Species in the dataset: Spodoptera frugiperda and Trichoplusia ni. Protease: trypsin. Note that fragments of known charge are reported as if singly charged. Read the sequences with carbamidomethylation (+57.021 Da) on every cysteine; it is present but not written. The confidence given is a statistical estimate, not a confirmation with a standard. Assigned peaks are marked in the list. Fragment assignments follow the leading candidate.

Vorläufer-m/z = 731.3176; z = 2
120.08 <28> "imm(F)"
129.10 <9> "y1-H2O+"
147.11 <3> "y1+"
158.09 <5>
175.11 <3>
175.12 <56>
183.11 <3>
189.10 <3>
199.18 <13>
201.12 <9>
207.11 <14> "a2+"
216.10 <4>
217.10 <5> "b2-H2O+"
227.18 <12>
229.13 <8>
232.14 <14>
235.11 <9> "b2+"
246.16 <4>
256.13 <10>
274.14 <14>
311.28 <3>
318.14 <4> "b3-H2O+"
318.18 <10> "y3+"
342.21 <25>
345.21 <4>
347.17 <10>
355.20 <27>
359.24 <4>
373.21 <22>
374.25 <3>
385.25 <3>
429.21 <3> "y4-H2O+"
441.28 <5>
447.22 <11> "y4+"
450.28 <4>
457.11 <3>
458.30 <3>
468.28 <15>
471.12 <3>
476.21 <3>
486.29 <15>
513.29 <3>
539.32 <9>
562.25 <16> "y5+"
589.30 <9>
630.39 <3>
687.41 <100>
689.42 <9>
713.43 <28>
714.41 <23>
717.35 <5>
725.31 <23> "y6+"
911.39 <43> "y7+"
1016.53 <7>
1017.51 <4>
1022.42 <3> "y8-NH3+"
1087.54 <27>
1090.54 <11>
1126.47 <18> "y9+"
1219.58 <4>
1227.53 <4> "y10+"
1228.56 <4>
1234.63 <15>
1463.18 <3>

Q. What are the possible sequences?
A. FSTSQWYDENGK, 99%

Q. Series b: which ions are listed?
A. b2.